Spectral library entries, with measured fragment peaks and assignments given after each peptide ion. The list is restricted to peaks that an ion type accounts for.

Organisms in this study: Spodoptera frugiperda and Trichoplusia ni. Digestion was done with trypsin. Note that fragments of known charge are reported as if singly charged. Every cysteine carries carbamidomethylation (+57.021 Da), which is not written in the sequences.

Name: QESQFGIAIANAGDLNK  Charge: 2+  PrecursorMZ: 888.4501
mass_to_charge = 986.53; rel_int = 100.0; assignment = y10
mass_to_charge = 802.41; rel_int = 98.2; assignment = y8
mass_to_charge = 216.10; rel_int = 70.7; assignment = int(SQ)
mass_to_charge = 1156.63; rel_int = 64.3; assignment = y12
mass_to_charge = 258.11; rel_int = 60.0; assignment = b2
mass_to_charge = 731.37; rel_int = 59.1; assignment = y7
mass_to_charge = 129.10; rel_int = 55.8; assignment = y1-H2O
mass_to_charge = 327.13; rel_int = 51.0; assignment = b3-H2O
mass_to_charge = 546.29; rel_int = 49.6; assignment = y5
mass_to_charge = 617.33; rel_int = 49.4; assignment = y6
mass_to_charge = 915.49; rel_int = 48.8; assignment = y9
mass_to_charge = 261.16; rel_int = 47.7; assignment = y2
mass_to_charge = 456.17; rel_int = 44.8; assignment = b4-NH3
mass_to_charge = 241.08; rel_int = 43.5; assignment = b2-NH3
mass_to_charge = 230.11; rel_int = 42.7; assignment = a2
mass_to_charge = 345.14; rel_int = 42.7; assignment = b3
mass_to_charge = 374.24; rel_int = 38.5; assignment = y3
mass_to_charge = 1303.70; rel_int = 36.8; assignment = y13
mass_to_charge = 120.08; rel_int = 31.9; assignment = Imm-F
mass_to_charge = 240.10; rel_int = 31.6; assignment = b2-H2O
mass_to_charge = 147.11; rel_int = 31.0; assignment = y1
mass_to_charge = 603.24; rel_int = 29.0; assignment = b5-NH3
mass_to_charge = 455.19; rel_int = 28.9; assignment = b4-H2O
mass_to_charge = 660.26; rel_int = 28.6; assignment = b6-NH3
mass_to_charge = 198.09; rel_int = 27.9; assignment = int(SQ-H2O)
mass_to_charge = 772.36; rel_int = 24.3; assignment = b7-H2O
mass_to_charge = 243.11; rel_int = 20.7; assignment = int(NAG)
mass_to_charge = 328.11; rel_int = 20.7; assignment = b3-NH3
mass_to_charge = 186.09; rel_int = 17.5; assignment = int(AN)
mass_to_charge = 714.34; rel_int = 17.2; assignment = y7-NH3
mass_to_charge = 1099.61; rel_int = 17.0; assignment = y11
mass_to_charge = 489.27; rel_int = 17.0; assignment = y4
mass_to_charge = 130.09; rel_int = 16.7; assignment = y1-NH3
Est. probability: 99%

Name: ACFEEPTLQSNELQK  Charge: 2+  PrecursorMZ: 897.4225
mass_to_charge = 1157.62; rel_int = 100.0; assignment = y10
mass_to_charge = 232.07; rel_int = 80.5; assignment = b2
mass_to_charge = 120.08; rel_int = 66.2; assignment = Imm-F
mass_to_charge = 277.12; rel_int = 41.4; assignment = int(FE)
mass_to_charge = 718.37; rel_int = 33.9; assignment = y6
mass_to_charge = 406.16; rel_int = 25.5; assignment = int(FEE)
mass_to_charge = 379.14; rel_int = 22.7; assignment = b3
mass_to_charge = 204.08; rel_int = 19.9; assignment = a2
mass_to_charge = 129.10; rel_int = 15.8; assignment = y1-H2O
mass_to_charge = 846.43; rel_int = 15.8; assignment = y7
mass_to_charge = 249.12; rel_int = 15.7; assignment = int(FE-CO)
mass_to_charge = 440.25; rel_int = 13.7; assignment = int(PTLQ)
mass_to_charge = 829.40; rel_int = 13.6; assignment = y7-NH3
mass_to_charge = 280.11; rel_int = 13.4; assignment = int(CF-CO)
mass_to_charge = 258.14; rel_int = 13.3; assignment = y2-NH3
mass_to_charge = 437.15; rel_int = 12.8; assignment = int(CFE)
mass_to_charge = 959.51; rel_int = 12.7; assignment = y8
mass_to_charge = 147.11; rel_int = 12.4; assignment = y1
mass_to_charge = 1140.59; rel_int = 11.8; assignment = y10-NH3
mass_to_charge = 308.11; rel_int = 11.1; assignment = int(CF)
mass_to_charge = 259.09; rel_int = 11.0; assignment = int(EE)
mass_to_charge = 631.35; rel_int = 10.9; assignment = y5
mass_to_charge = 1286.65; rel_int = 10.4; assignment = y11
mass_to_charge = 275.17; rel_int = 10.1; assignment = y2
mass_to_charge = 508.18; rel_int = 10.0; assignment = b4
mass_to_charge = 388.26; rel_int = 9.1; assignment = y3
mass_to_charge = 133.04; rel_int = 8.7; assignment = Imm-C(cam)
mass_to_charge = 1268.65; rel_int = 8.6; assignment = y11-H2O
mass_to_charge = 130.09; rel_int = 8.2; assignment = y1-NH3
mass_to_charge = 199.11; rel_int = 7.0; assignment = int(PT)
mass_to_charge = 517.30; rel_int = 6.4; assignment = y4
mass_to_charge = 1060.56; rel_int = 6.2; assignment = y9
mass_to_charge = 331.12; rel_int = 6.0; assignment = int(SNE)
mass_to_charge = 257.16; rel_int = 5.7; assignment = y2-H2O
mass_to_charge = 171.11; rel_int = 5.7; assignment = int(PT-CO)
mass_to_charge = 430.23; rel_int = 5.3; assignment = int(TLQS)
mass_to_charge = 566.19; rel_int = 5.3; assignment = int(CFEE)
mass_to_charge = 242.15; rel_int = 5.1; assignment = int(LQ)
mass_to_charge = 215.14; rel_int = 5.0; assignment = int(TL)
mass_to_charge = 181.10; rel_int = 5.0; assignment = int(PT-H2O)
mass_to_charge = 241.08; rel_int = 4.7; assignment = int(EE-H2O)
mass_to_charge = 459.18; rel_int = 4.5; assignment = int(QSNE)
mass_to_charge = 444.21; rel_int = 4.3; assignment = int(SNEL)
Est. probability: 99%

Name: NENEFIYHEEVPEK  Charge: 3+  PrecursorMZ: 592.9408
mass_to_charge = 147.11; rel_int = 100.0; assignment = y1
mass_to_charge = 136.08; rel_int = 98.0; assignment = Imm-Y
mass_to_charge = 129.10; rel_int = 97.4; assignment = y1-H2O
mass_to_charge = 110.07; rel_int = 75.5; assignment = Imm-H
mass_to_charge = 120.08; rel_int = 58.2; assignment = Imm-F
mass_to_charge = 130.09; rel_int = 57.9; assignment = y1-NH3
mass_to_charge = 373.21; rel_int = 45.0; assignment = y3
mass_to_charge = 867.42; rel_int = 32.1; assignment = y7
mass_to_charge = 216.10; rel_int = 28.1; assignment = a2
mass_to_charge = 244.09; rel_int = 25.2; assignment = b2
mass_to_charge = 1030.48; rel_int = 20.8; assignment = y8
mass_to_charge = 495.22; rel_int = 16.9; assignment = int(HEEV)
mass_to_charge = 226.08; rel_int = 16.9; assignment = b2-H2O
mass_to_charge = 730.36; rel_int = 11.1; assignment = y6
mass_to_charge = 1143.57; rel_int = 10.4; assignment = y9
mass_to_charge = 559.21; rel_int = 10.3; assignment = int(YHEE)
Est. probability: 98%

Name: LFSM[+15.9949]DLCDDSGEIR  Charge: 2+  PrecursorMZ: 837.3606
mass_to_charge = 951.38; rel_int = 100.0; assignment = y8
mass_to_charge = 120.08; rel_int = 68.5; assignment = Imm-F
mass_to_charge = 1179.50; rel_int = 62.0; assignment = y10
mass_to_charge = 233.16; rel_int = 59.1; assignment = a2
mass_to_charge = 561.30; rel_int = 57.7; assignment = y5
mass_to_charge = 1064.47; rel_int = 45.6; assignment = y9
mass_to_charge = 350.10; rel_int = 44.9; assignment = int(SM[+15.9949]D)
mass_to_charge = 1349.56; rel_int = 41.4; assignment = y12-CH4SO
mass_to_charge = 676.33; rel_int = 40.0; assignment = y6
mass_to_charge = 791.35; rel_int = 38.9; assignment = y7
mass_to_charge = 288.20; rel_int = 37.4; assignment = y2
mass_to_charge = 261.16; rel_int = 35.4; assignment = b2
mass_to_charge = 175.12; rel_int = 35.0; assignment = y1
mass_to_charge = 235.07; rel_int = 19.3; assignment = int(SM[+15.9949])
mass_to_charge = 1262.53; rel_int = 14.9; assignment = y11-CH4SO
mass_to_charge = 1413.57; rel_int = 13.6; assignment = y12
mass_to_charge = 348.19; rel_int = 10.6; assignment = b3
mass_to_charge = 330.18; rel_int = 10.4; assignment = b3-H2O
mass_to_charge = 263.07; rel_int = 10.3; assignment = int(M[+15.9949]D)
mass_to_charge = 235.11; rel_int = 9.4; assignment = int(FS)
mass_to_charge = 474.27; rel_int = 7.4; assignment = y4
mass_to_charge = 1161.48; rel_int = 6.9; assignment = y10-H2O
mass_to_charge = 201.12; rel_int = 6.8; assignment = int(DL-CO)
mass_to_charge = 934.36; rel_int = 6.6; assignment = y8-NH3
mass_to_charge = 497.17; rel_int = 6.3; assignment = int(FSM[+15.9949]D)
mass_to_charge = 463.18; rel_int = 5.9; assignment = int(SM[+15.9949]DL)
mass_to_charge = 332.09; rel_int = 5.2; assignment = int(SM[+15.9949]D-H2O)
mass_to_charge = 592.24; rel_int = 4.5; assignment = b5-H2O
mass_to_charge = 610.25; rel_int = 4.2; assignment = b5
mass_to_charge = 229.12; rel_int = 4.1; assignment = int(DL)
mass_to_charge = 933.37; rel_int = 3.6; assignment = y8-H2O
mass_to_charge = 133.04; rel_int = 3.6; assignment = Imm-C(cam)
Est. probability: 99%

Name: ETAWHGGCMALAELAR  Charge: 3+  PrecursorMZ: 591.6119
mass_to_charge = 559.32; rel_int = 100.0; assignment = y5
mass_to_charge = 672.40; rel_int = 61.0; assignment = y6
mass_to_charge = 110.07; rel_int = 41.6; assignment = Imm-H
mass_to_charge = 175.12; rel_int = 41.6; assignment = y1
mass_to_charge = 881.33; rel_int = 34.8; assignment = b8-H2O
mass_to_charge = 488.29; rel_int = 33.5; assignment = y4
mass_to_charge = 359.24; rel_int = 31.0; assignment = y3
mass_to_charge = 743.44; rel_int = 29.9; assignment = y7
mass_to_charge = 314.17; rel_int = 15.3; assignment = int(LAE)
mass_to_charge = 1012.37; rel_int = 14.4; assignment = b9-H2O
mass_to_charge = 607.26; rel_int = 12.9; assignment = b5-H2O
mass_to_charge = 1148.56; rel_int = 12.7; assignment = y11
mass_to_charge = 899.34; rel_int = 11.0; assignment = b8
mass_to_charge = 159.09; rel_int = 9.9; assignment = Imm-W
mass_to_charge = 246.15; rel_int = 9.4; assignment = y2
mass_to_charge = 1101.42; rel_int = 9.3; assignment = b10
mass_to_charge = 133.04; rel_int = 9.3; assignment = Imm-C(cam)
mass_to_charge = 229.13; rel_int = 9.2; assignment = y2-NH3
Est. probability: 99%

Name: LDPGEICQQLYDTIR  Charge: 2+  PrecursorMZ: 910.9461
mass_to_charge = 1196.57; rel_int = 100.0; assignment = y9
mass_to_charge = 284.12; rel_int = 97.2; assignment = int(PGE)
mass_to_charge = 1309.66; rel_int = 47.9; assignment = y10
mass_to_charge = 1592.77; rel_int = 43.7; assignment = y13
mass_to_charge = 389.25; rel_int = 38.6; assignment = y3
mass_to_charge = 1036.54; rel_int = 34.3; assignment = y8
mass_to_charge = 175.12; rel_int = 31.2; assignment = y1
mass_to_charge = 155.08; rel_int = 30.4; assignment = int(PG)
mass_to_charge = 780.43; rel_int = 30.2; assignment = y6
mass_to_charge = 667.34; rel_int = 29.7; assignment = y5
mass_to_charge = 397.21; rel_int = 27.4; assignment = int(PGEI)
mass_to_charge = 908.48; rel_int = 24.6; assignment = y7
mass_to_charge = 504.28; rel_int = 19.5; assignment = y4
mass_to_charge = 1495.72; rel_int = 18.4; assignment = y12
mass_to_charge = 136.08; rel_int = 16.2; assignment = Imm-Y
mass_to_charge = 1575.75; rel_int = 12.5; assignment = y13-NH3
mass_to_charge = 512.23; rel_int = 12.4; assignment = b5
mass_to_charge = 1019.52; rel_int = 10.4; assignment = y8-NH3
mass_to_charge = 201.12; rel_int = 10.4; assignment = a2
mass_to_charge = 399.15; rel_int = 9.6; assignment = int(DPGE)
mass_to_charge = 891.47; rel_int = 9.2; assignment = y7-NH3
mass_to_charge = 229.12; rel_int = 8.1; assignment = b2
mass_to_charge = 215.14; rel_int = 8.1; assignment = int(TI)
mass_to_charge = 300.15; rel_int = 7.6; assignment = int(GEI)
mass_to_charge = 288.20; rel_int = 7.5; assignment = y2
mass_to_charge = 785.35; rel_int = 7.1; assignment = b7
mass_to_charge = 417.15; rel_int = 7.0; assignment = int(CQQ)
mass_to_charge = 1179.55; rel_int = 6.9; assignment = y9-NH3
mass_to_charge = 213.09; rel_int = 6.9; assignment = int(DP)
mass_to_charge = 557.24; rel_int = 6.6; assignment = int(PGEIC)
mass_to_charge = 197.13; rel_int = 6.4; assignment = int(TI-H2O)
mass_to_charge = 289.10; rel_int = 6.0; assignment = int(CQ)
mass_to_charge = 127.09; rel_int = 5.4; assignment = int(PG-CO)
mass_to_charge = 270.11; rel_int = 4.9; assignment = int(DPG)
mass_to_charge = 1438.70; rel_int = 4.9; assignment = y11
mass_to_charge = 274.12; rel_int = 4.4; assignment = int(IC)
mass_to_charge = 187.14; rel_int = 4.1; assignment = int(TI-CO)
mass_to_charge = 685.30; rel_int = 4.1; assignment = int(PGEICQ)
mass_to_charge = 625.32; rel_int = 3.9; assignment = b6
mass_to_charge = 530.24; rel_int = 3.8; assignment = int(ICQQ)
mass_to_charge = 133.04; rel_int = 3.6; assignment = Imm-C(cam)
mass_to_charge = 187.07; rel_int = 3.6; assignment = int(GE)
Est. probability: 99%